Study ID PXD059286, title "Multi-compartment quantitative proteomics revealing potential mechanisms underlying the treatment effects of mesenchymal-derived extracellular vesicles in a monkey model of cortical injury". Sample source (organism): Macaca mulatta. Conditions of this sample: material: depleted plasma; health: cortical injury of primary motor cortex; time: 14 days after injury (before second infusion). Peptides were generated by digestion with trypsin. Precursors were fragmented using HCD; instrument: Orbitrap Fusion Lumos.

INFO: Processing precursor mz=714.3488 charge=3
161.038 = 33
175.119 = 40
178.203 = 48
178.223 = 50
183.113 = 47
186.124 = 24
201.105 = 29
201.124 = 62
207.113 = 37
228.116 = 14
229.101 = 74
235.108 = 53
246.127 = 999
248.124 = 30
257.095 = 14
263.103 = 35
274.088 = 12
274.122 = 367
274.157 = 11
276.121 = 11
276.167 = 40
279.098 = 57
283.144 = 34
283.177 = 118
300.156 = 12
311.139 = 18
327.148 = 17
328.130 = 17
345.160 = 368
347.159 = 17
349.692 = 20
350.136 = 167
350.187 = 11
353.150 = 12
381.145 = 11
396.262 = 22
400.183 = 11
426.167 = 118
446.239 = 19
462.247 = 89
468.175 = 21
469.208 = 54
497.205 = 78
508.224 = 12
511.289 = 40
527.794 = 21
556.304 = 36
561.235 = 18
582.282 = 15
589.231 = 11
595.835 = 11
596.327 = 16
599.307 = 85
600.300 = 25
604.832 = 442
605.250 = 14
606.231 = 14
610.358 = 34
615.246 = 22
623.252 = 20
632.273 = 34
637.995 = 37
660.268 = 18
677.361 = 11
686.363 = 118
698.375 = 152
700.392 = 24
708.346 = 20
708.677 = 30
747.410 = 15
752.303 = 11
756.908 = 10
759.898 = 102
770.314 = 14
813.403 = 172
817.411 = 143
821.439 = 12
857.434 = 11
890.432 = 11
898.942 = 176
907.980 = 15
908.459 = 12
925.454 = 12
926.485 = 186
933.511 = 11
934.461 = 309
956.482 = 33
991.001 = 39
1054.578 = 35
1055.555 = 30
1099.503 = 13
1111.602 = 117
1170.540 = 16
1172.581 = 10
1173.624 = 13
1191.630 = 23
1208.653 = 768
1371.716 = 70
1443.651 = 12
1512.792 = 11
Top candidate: C(+57.02)LAYDFYPGKIDVHWTR (very strong)
PTMs: carbamidomethylation on C1
Calculated monoisotopic mass: 2140.0200 Da
Matched intensity: 85%
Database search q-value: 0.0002
Order not shown by the fragments: none
Assigned peaks: 175.119 is y_1+; 276.167 is y_2+; 462.247 is y_3+; 599.307 is y_4+; 300.156 is y_4++; 698.375 is y_5+; 349.692 is y_5++; 813.403 is y_6+; 926.485 is y_7+; 1054.578 is y_8+; 527.794 is y_8++; 1111.602 is y_9+; 556.304 is y_9++; 1208.653 is y_10+; 604.832 is y_10++; 1371.716 is y_11+; 686.363 is y_11++; 759.898 is y_12++; 817.411 is y_13++; 898.942 is y_14++; 934.461 is y_15++; 991.001 is y_16++; 274.122 is b_2+; 345.160 is b_3+; 508.224 is b_4+; 623.252 is b_5+; 770.314 is b_6+; 1443.651 is b_12+; 582.282 is y_4-NH3+; 1191.630 is y_10-NH3+; 677.361 is y_11-H2O++; 890.432 is y_14-NH3++; 925.454 is y_15-H2O++; 327.148 is b_3-H2O+; 752.303 is b_6-H2O+; 246.127 is a_2+; 708.346 is parent-H2O+++; 708.677 is parent-NH3+++; 186.124 is internal GK; 207.113 is internal AY-CO; 235.108 is internal AY; 263.103 is internal DF; 279.098 is internal YD; 283.144 is internal FY-CO; 283.177 is internal PGK; 311.139 is internal FY; 350.136 is internal AYD; 396.262 is internal PGKI; 426.167 is internal YDF; 446.239 is internal YPGK; 497.205 is internal AYDF; 511.289 is internal PGKID; 589.231 is internal YDFY; 610.358 is internal PGKIDV